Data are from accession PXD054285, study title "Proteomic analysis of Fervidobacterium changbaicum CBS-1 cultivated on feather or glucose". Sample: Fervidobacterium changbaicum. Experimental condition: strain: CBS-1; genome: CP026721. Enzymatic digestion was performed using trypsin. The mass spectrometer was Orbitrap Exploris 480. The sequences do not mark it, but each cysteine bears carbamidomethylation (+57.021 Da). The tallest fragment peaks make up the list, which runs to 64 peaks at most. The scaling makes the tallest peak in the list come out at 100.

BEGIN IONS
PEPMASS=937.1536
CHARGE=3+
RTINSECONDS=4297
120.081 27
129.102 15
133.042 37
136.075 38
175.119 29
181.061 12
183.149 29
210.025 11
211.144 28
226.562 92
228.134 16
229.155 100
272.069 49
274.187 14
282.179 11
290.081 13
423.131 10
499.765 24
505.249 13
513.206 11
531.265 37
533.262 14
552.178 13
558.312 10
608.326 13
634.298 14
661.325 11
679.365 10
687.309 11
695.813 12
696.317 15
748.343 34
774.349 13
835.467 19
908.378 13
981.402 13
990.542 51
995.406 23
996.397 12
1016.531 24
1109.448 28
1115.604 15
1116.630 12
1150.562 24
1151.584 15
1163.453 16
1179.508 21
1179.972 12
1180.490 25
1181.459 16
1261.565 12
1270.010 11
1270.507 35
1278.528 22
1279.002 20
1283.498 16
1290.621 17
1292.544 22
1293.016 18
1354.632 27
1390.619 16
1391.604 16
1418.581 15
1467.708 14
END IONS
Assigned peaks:
- y6, 608.33
- y7 +A, 679.37
- y10 +PTL, 990.54
- y11 +C, 1150.56
- y13 +GM(ox), 1354.63
- y14 +L, 1467.71
- b9, 1016.53
- b10 +V, 1115.60
- b10²⁺, 558.31
- y1-H2O, 129.10
- b8-H2O, 835.47
- b9-H2O²⁺, 499.77
- imm C(cam), 133.04
- imm Y, 136.08
Top candidate: GIIKENPTYVQVLGM(ox)CPTLATTTSAK (prob. 0.90)
Chemical formula: C122H205N31O40S2
Precursor mass error: -0.4 ppm
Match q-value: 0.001
Species: Fervidobacterium changbaicum
Measured neutral mass: 2808.439 Da